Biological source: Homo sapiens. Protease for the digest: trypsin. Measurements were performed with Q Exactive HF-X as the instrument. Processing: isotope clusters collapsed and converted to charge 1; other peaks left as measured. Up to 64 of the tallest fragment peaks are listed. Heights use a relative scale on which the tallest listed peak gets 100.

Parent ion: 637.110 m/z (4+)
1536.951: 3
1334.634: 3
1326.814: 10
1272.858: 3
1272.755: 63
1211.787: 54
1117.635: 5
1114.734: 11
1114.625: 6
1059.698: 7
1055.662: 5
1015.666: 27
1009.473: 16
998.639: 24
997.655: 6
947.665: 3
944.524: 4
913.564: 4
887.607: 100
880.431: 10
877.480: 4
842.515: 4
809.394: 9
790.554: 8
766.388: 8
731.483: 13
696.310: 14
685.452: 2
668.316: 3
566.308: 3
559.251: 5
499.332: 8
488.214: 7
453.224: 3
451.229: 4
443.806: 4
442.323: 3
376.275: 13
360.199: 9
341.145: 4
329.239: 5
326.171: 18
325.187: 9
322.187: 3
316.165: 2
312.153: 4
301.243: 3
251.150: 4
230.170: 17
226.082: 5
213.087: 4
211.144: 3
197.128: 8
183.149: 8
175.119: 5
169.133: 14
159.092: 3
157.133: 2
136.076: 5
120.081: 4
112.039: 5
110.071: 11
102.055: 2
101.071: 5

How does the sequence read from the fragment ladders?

At charge 4+, a precursor m/z of 637.110 gives a neutral mass of 2544.411 Da.

For the y series, read from the C-terminus and start from water plus a proton (19.018):
y1 376.275: +357.257 = K(+229.16)
y3 790.554: +414.279 = a gap that fits G + K(+229.16) (order open)
y4 887.607: +97.053 = P
y5 1015.666: +128.059 = Q
y6 1114.734: +99.068 = V
y7 1211.787: +97.053 = P
y8 1326.814: +115.027 = D
y10 1536.951: +210.137 = a gap that fits L/I + P (order open)
From the last y ion to the whole peptide (MH+): 1008.47 = a gap that this step does not resolve

Start at 1.007 (a proton) and follow the b series from the N-terminus:
b? 341.145: +340.138 = a gap that this step does not resolve
b? 488.214: +147.069 = F
b? 559.251: +71.037 = A
b? 696.310: +137.059 = H
b? 809.394: +113.084 = L/I
b? 880.431: +71.037 = A
b? 1009.473: +129.042 = E
b? 1334.634: +325.161 = a gap that this step does not resolve

Sequence with mass gaps: {340.138}FAHLAE{210.137}DPVQP{414.279}K[+229.1629]. Mass does not tell L from I, so L stands for either.

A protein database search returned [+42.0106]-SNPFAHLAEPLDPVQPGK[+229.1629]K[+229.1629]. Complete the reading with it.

[+42.0106]-SNP accounts for the 340.138 gap (calc. 340.138).
PL accounts for the 210.137 gap (calc. 210.137).
GK[+229.1629] accounts for the 414.279 gap (calc. 414.279).
Whole peptide: calculated 2544.411 Da, measured 2544.411.

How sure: confident
Peak annotations: 376.275 -> y1 | 790.554 -> y3 | 887.607 -> y4 | 1015.666 -> y5 | 1114.734 -> y6 | 1211.787 -> y7 | 1326.814 -> y8 | 1536.951 -> y10 | 341.145 -> b3 | 488.214 -> b4 | 559.251 -> b5 | 696.310 -> b6 | 809.394 -> b7 | 880.431 -> b8 | 1009.473 -> b9 | 1334.634 -> b12 | 998.639 -> y5-NH3 | 226.082 -> b2-H2O | 102.055 -> a1 | 668.316 -> a6 | 169.133 -> PV-CO internal | 183.149 -> PL-CO internal | 197.128 -> PV internal | 211.144 -> PL internal | 213.087 -> DP internal | 251.150 -> HL internal | 312.153 -> DPV internal | 316.165 -> PFA internal | 322.187 -> AHL internal | 325.187 -> PVQ internal | 326.171 -> PLD internal | 451.229 -> HLAE internal | 453.224 -> PFAH internal | 566.308 -> PFAHL internal | 101.071 -> imm(Q) | 110.071 -> imm(H) | 120.081 -> imm(F) | 230.170 -> whole tag